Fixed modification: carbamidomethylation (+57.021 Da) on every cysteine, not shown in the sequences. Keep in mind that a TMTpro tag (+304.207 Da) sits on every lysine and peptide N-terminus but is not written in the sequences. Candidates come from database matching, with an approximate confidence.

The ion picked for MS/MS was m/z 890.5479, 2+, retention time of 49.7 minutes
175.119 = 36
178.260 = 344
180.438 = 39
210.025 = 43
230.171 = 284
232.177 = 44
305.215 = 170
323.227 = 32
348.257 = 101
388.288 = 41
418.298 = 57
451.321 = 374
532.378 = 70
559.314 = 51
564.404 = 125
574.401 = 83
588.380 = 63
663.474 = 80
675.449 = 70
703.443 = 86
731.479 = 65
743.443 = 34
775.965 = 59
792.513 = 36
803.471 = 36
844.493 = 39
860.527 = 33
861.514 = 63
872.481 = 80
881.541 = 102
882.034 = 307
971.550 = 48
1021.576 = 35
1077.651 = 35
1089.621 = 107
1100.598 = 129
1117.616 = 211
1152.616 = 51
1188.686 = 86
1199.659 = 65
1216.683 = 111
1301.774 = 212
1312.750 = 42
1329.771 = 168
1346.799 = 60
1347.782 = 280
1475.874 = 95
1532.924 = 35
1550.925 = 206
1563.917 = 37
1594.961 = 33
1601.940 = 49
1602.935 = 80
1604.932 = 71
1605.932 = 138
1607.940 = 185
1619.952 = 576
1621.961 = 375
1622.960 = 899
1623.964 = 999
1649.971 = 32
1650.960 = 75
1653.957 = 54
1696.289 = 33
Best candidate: IREGEVEVLK (prob. 0.99)
PTMs: only the fixed ones
Calculated mass: 1779.0751 Da
Mass error: +3.4 ppm
Share of listed intensity explained: 33%
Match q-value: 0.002
Source protein: Caveolae-associated protein 1 (Cavin1, O54724)
Protein's organism: Mus musculus
Peak labels: 305.22 = cleaved tag | 418.30 = b1 | 451.32 = y1 | 559.31 = b7^2 | 564.40 = y2 | 574.40 = b2 | 663.47 = y3 | 675.45 = a3 | 703.44 = b3 | 743.44 = b4-NH3 | 792.51 = y4 | 872.48 = b5-NH3 | 881.54 = p-H2O^2 | 882.03 = p-NH3^2 | 971.55 = b6-NH3 | 1077.65 = y7 | 1089.62 = a7 | 1100.60 = b7-NH3 | 1117.62 = b7 | 1188.69 = y8-H2O | 1199.66 = b8-NH3 | 1216.68 = b8 | 1301.77 = a9 | 1312.75 = b9-NH3 | 1329.77 = b9

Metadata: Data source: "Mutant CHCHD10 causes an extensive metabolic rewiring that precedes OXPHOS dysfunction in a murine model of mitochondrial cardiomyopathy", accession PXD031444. In terms of species, the sample is from Mus musculus. The peptides result from digestion with trypsin. MS/MS on Orbitrap Fusion Lumos, fragmentation by HCD.